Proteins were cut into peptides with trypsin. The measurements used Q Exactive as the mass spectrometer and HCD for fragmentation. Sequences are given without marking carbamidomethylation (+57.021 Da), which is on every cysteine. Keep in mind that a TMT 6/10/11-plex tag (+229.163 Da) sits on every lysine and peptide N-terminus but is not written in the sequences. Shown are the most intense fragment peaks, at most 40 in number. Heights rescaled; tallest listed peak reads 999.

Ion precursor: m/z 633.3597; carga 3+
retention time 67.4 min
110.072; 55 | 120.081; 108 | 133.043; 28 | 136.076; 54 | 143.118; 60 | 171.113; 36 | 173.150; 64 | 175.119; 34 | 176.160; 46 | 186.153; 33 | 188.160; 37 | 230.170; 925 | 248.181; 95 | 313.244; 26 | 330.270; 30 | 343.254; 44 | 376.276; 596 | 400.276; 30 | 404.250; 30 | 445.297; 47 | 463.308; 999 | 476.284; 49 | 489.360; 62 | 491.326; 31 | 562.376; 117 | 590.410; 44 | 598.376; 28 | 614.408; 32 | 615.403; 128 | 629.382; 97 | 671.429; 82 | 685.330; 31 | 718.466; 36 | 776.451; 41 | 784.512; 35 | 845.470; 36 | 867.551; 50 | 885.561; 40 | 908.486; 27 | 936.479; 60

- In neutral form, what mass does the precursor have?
  A neutral mass of 1897.057 Da follows from (m/z − 1.00728) × 3.

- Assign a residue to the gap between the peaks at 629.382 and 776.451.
  The separation is 147.069, consistent with phenylalanine (F) at residue mass 147.068.

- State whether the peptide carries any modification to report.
  No, there is none to report.

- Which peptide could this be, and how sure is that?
  LTGQFCMIQTLK [firm]

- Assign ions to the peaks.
  Imm-F	120.08
Imm-C(cam)	133.04
tag ion	230.17
b(1)+	343.25
y(1)+	376.28
y(2)+	489.36
y(3)+	590.41
b(4)+	629.38
y(4)+	718.47
b(5)+	776.45
a(6)+	908.49
b(6)+	936.48

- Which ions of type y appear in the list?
  y1, y2, y3 and y4.

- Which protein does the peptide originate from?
  Popeye domain-containing protein 1 (Popdc1, Q9ES83), residues 145 to 156.

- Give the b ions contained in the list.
  b1, b4, b5 and b6.

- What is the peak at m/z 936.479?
  What appears at m/z 936.479 is b(6)+, namely the first 6 residues (LTGQFC), charge 1+.